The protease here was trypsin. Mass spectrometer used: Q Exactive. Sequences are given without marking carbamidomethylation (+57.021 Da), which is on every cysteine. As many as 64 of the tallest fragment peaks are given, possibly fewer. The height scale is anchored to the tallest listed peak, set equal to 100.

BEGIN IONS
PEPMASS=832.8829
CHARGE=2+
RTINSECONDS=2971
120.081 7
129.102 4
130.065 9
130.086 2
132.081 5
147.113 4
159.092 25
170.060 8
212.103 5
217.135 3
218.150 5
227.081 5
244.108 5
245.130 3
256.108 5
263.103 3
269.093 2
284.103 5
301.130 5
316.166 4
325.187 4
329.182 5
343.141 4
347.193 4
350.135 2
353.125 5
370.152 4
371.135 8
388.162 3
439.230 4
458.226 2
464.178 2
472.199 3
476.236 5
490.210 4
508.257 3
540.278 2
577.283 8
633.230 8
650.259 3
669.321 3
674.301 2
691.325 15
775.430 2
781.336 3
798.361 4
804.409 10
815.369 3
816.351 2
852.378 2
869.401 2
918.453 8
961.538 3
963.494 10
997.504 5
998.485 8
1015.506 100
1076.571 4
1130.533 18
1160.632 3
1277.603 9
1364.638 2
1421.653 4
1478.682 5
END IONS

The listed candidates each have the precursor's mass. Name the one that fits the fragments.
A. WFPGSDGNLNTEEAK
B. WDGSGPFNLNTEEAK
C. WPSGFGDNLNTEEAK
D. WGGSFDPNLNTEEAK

D, sequence WGGSFDPNLNTEEAK.

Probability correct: 0.99
Labelled peaks: 120.081: F immonium, 129.102: y1-H2O+, 130.086: y1-NH3+, 147.113: y1+, 159.092: W immonium, 212.103: int. PN, 218.150: y2+, 244.108: b2+, 263.103: int. FD, 301.130: b3+, 325.187: int. PNL, 329.182: y3-H2O+, 347.193: y3+, 350.135: int. SFD, 370.152: b4-H2O+, 388.162: b4+, 439.230: int. PNLN, 458.226: y4-H2O+, 476.236: y4+, 508.257: y9++, 540.278: int. PNLNT, 577.283: y5+, 650.259: b6+, 669.321: int. PNLNTE, 674.301: y6-NH3+, 691.325: y6+, 804.409: y7+, 918.453: y8+, 997.504: y9-H2O+, 998.485: y9-NH3+, 1015.506: y9+, 1130.533: y10+, 1277.603: y11+, 1364.638: y12+, 1421.653: y13+, 1478.682: y14+